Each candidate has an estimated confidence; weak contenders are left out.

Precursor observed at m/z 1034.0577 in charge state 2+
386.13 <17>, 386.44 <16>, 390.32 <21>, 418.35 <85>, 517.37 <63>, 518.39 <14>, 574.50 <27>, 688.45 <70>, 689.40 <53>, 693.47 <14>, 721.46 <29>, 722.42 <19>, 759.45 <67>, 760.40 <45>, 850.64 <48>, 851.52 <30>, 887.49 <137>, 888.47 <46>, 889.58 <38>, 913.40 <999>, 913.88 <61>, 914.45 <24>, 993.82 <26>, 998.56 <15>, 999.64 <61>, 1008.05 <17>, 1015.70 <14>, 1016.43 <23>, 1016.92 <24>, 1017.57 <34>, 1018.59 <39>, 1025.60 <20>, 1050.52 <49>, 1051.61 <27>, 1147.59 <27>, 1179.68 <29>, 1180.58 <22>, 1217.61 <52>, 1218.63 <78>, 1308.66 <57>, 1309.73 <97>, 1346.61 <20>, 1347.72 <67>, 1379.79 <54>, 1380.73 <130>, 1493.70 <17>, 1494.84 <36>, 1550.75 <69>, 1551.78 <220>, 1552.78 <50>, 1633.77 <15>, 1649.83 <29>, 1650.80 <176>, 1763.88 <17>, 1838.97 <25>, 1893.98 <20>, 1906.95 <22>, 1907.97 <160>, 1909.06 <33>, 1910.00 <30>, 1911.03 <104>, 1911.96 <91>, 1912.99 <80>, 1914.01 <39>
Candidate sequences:
1. [TMTpro]-LVGFEAEEEAPGVFLR, 99%
Bonds covered: 9 of 15
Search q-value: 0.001
Protein: NADH-quinone oxidoreductase (KY5_4713, A0A291QDF5)
Location: 406-421
Neutral mass: 2066.101 Da
Explained peaks:
386.13 <17> <?>, 386.44 <16> <?>, 390.32 <21> <a1>, 418.35 <85> <b1>, 517.37 <63> <b2>, 518.39 <14> <b2 iso1>, 574.50 <27> <b3>, 688.45 <70> <y6>, 689.40 <53> <?>, 693.47 <14> <a4>, 721.46 <29> <b4>, 722.42 <19> <?>, 759.45 <67> <y7>, 760.40 <45> <?>, 850.64 <48> <b5>, 851.52 <30> <b5 iso1>, 887.49 <137> <?>, 888.47 <46> <?>, 889.58 <38> <?>, 913.40 <999> <?>, 913.88 <61> <?>, 914.45 <24> <?>, 993.82 <26> <?>, 998.56 <15> <?>, 999.64 <61> <y9-H2O>, 1008.05 <17> <?>, 1015.70 <14> <?>, 1016.43 <23> <?>, 1016.92 <24> <?>, 1017.57 <34> <y9>, 1018.59 <39> <?>, 1025.60 <20> <?>, 1050.52 <49> <b7>, 1051.61 <27> <b7 iso1>, 1147.59 <27> <?>, 1179.68 <29> <b8>, 1180.58 <22> <b8 iso1>, 1217.61 <52> <y11>, 1218.63 <78> <?>, 1308.66 <57> <b9>, 1309.73 <97> <?>, 1346.61 <20> <?>, 1347.72 <67> <?>, 1379.79 <54> <b10>, 1380.73 <130> <?>, 1493.70 <17> <y13>, 1494.84 <36> <?>, 1550.75 <69> <y14>, 1551.78 <220> <?>, 1552.78 <50> <?>, 1633.77 <15> <?>, 1649.83 <29> <y15>, 1650.80 <176> <?>, 1763.88 <17> <?>, 1838.97 <25> <?>, 1893.98 <20> <?>, 1906.95 <22> <?>, 1907.97 <160> <?>, 1909.06 <33> <?>, 1910.00 <30> <?>, 1911.03 <104> <?>, 1911.96 <91> <?>, 1912.99 <80> <?>, 1914.01 <39> <?>

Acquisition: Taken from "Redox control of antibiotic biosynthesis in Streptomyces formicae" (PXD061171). The origin of the sample is Streptomyces formicae. Experimental condition: material: whole-cell biomass; medium: SFM agar; time: 5 days growth. Enzyme used for proteolysis: trypsin. The peptide ions were fragmented by CID; the mass spectrometer was Orbitrap Eclipse. The fragment scans are low resolution (about ±0.5 m/z).